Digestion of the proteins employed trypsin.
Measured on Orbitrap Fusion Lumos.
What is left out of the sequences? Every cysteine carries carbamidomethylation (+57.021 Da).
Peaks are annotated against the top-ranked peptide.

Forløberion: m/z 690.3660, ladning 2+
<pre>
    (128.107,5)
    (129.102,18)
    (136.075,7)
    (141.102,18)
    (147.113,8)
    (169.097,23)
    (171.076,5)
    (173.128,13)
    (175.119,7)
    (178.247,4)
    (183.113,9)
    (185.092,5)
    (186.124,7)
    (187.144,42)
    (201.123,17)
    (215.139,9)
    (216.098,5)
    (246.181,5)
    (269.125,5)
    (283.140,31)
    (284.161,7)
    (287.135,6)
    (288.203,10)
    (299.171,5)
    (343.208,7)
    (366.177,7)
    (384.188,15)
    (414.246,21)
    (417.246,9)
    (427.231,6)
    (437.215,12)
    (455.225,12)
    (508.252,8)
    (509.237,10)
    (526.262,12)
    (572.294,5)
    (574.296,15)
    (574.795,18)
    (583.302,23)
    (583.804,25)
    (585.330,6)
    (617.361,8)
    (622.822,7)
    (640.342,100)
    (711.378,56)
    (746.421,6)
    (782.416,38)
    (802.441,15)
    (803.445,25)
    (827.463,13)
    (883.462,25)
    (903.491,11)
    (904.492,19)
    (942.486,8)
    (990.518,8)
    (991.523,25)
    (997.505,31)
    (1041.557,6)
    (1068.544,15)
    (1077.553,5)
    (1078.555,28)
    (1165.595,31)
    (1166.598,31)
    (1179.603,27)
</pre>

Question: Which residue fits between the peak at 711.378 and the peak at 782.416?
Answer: The distance between the peaks is 71.038, which fits the residue mass of alanine (A), 71.037.

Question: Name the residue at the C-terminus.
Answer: R = arginine.

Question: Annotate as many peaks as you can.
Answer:
640.342  y6
711.378  y7
187.144  a2
782.416  y8
997.505  y10
1166.598  y12 iso1
1165.595  y12
283.140  internal PAN
883.462  y9
583.804  y12(2+) iso1
169.097  internal PA
583.302  y12(2+)
414.246  y4
574.795  y12-H2O(2+) iso1
141.102  internal PA-CO
384.188  internal PANT
574.296  y12-H2O(2+)
1068.544  y11
526.262  y5-NH3
455.225  internal PANTA
215.139  b2
175.119  y1
343.208  y3
287.135  internal ANT
216.098  internal NT
269.125  internal ANT-H2O

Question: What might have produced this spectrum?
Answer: TIPANTAAPEAPAR
ID confidence: confident

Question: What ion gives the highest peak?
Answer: The identity of the m/z 640.342 peak is y6: the last 6 residues (PEAPAR), charge 1+.

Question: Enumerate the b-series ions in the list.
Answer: b2.

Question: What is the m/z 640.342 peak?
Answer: The signal at m/z 640.342 corresponds to y6, namely the last 6 residues (PEAPAR), charge 1+.

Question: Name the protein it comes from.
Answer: Cleaved adhesin domain-containing protein (PIOMA14_II_0220, A0A0T7ANW0), residues 333 to 346 (not unique: other genes encoding it, 11).